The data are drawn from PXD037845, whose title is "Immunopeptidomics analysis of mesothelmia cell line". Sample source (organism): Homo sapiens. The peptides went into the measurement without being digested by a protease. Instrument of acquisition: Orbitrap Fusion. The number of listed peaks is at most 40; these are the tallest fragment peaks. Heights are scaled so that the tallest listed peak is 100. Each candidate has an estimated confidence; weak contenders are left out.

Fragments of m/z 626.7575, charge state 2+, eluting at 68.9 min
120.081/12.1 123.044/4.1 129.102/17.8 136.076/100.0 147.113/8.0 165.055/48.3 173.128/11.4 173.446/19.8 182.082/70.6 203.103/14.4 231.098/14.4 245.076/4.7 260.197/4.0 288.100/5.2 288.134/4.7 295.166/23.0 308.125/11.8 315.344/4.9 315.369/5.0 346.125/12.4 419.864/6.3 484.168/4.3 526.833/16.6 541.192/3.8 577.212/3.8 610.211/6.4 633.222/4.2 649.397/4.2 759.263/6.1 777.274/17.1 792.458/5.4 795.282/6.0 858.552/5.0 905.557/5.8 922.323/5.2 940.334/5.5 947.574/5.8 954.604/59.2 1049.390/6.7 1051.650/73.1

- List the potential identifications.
  TEDSSMSGYLY (99%)

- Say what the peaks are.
    136.08 immonium Y
  182.08 y1
  203.10 a2
  231.10 b2
  245.08 int. ED
  295.17 y2
  308.13 int. SGY
  346.13 b3
  633.22 b6-H2O
  777.27 b8-H2O
  795.28 b8
  940.33 b9-H2O

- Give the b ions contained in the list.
  b2, b3 and b8.